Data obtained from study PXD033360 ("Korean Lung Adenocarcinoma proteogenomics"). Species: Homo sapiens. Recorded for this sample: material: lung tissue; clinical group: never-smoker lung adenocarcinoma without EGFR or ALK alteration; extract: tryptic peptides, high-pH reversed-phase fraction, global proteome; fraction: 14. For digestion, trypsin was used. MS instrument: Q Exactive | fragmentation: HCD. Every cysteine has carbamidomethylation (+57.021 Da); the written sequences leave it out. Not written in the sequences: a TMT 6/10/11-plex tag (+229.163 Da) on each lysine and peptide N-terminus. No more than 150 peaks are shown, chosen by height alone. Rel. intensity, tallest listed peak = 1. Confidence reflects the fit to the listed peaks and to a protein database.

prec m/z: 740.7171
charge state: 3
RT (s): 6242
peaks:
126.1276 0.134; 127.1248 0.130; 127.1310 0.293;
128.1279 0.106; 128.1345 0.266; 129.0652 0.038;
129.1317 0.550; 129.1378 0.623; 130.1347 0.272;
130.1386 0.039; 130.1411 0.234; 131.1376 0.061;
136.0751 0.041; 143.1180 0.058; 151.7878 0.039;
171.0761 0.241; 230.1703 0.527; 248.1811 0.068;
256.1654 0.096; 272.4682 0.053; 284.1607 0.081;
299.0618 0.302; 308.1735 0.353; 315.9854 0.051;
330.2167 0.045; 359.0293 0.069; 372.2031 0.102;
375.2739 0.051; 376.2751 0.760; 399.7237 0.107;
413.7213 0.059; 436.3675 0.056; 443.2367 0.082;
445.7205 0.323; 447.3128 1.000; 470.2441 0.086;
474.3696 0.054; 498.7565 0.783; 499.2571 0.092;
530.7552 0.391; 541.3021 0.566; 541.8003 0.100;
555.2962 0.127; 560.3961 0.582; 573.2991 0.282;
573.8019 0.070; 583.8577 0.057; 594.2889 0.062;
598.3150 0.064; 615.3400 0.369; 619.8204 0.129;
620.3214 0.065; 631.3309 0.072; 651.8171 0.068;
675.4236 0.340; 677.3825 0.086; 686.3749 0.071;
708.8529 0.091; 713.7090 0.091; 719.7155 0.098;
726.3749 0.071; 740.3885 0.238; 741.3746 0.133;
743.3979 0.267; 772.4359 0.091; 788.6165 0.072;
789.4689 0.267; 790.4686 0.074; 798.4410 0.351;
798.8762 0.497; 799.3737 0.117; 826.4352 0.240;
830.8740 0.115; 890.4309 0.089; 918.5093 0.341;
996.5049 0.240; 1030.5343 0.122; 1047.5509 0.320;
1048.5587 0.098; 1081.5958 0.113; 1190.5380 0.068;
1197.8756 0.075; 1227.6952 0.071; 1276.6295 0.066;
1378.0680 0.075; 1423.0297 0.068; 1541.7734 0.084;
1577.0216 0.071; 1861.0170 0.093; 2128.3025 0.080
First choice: RGGDAGM(ox)P(ox)GIEENDLAK, favoured, 75%; alternatively anything else, outside chance, 25%
Observed mass: 2219.129 Da
Marked peaks: reporter (126.13) | reporter (127.12) | reporter (127.13) | reporter (128.13) | reporter (128.13) | AG internal (129.07) | reporter (129.13) | reporter (129.14) | reporter (130.13) | reporter (130.14) | reporter (130.14) | reporter (131.14) | P(ox)G internal (171.08) | cleaved tag (230.17) | P(ox)GI internal (284.16) | b4^2+ (308.17) | b6^2+ (372.20) | y1 (376.28) | b7^2+ (445.72) | y2 (447.31) | b9^2+ (530.76) | y3 (560.40) | b4-NH3 (598.32) | b4 (615.34) | b11^2+ (651.82) | y4 (675.42) | b5 (686.37) | b6-NH3 (726.37) | b6 (743.40) | y5-NH3 (772.44) | y5 (789.47) | y5 13C (790.47) | b7-CH4SO (826.44) | b14^2+ (830.87) | b7 (890.43) | y6 (918.51) | b9-CH4SO (996.50) | y7 (1047.55) | y7 13C (1048.56)